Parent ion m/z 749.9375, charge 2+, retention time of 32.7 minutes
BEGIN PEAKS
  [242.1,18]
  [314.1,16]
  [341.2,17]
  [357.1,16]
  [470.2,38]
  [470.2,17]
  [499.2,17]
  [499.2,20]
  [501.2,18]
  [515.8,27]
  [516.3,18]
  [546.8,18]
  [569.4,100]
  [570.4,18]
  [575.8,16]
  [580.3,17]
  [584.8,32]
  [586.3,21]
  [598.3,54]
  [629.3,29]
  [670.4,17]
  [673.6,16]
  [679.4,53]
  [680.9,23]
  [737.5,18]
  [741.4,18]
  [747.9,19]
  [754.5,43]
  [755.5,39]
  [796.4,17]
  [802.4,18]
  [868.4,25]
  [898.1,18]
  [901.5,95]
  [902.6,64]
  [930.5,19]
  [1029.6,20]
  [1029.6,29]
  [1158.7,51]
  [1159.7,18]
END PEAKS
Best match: AAVVEQFGKPLAIR (very strong, 99%)
Calculated mass: 1497.8667 Da
Matched intensity: 62%
Bond coverage: 7 of 13
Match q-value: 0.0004
Observed mass: 1497.860 Da
Peaks accounted for:
569.4: y_5
754.5: y_7
901.5: y_8
1029.6: y_9
515.8: y_9^2+
1158.7: y_10
629.3: y_11^2+
242.1: b_3
341.2: b_4
470.2: b_5
598.3: b_6
802.4: b_8
930.5: b_9
737.5: y_7-NH3
580.3: b_6-H2O
679.4: y_12^2+ or y_6-H2O
902.6: y_8 13C
1159.7: y_10 13C

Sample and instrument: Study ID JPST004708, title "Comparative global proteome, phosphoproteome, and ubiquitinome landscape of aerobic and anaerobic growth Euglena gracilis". The sample is from Euglena gracilis. Recorded for this sample: strain: NIES-48; material: cells; treatment: aerobic; medium: nitrogen-free modified Cramer-Myers medium pH 3.5; extract: K-epsilon-GG ubiquitin remnant peptide enrichment; method: timsTOF HT, 60 min gradient, DDA. Proteolysis was carried out with trypsin. Expect fragment mass errors of up to 0.5 m/z.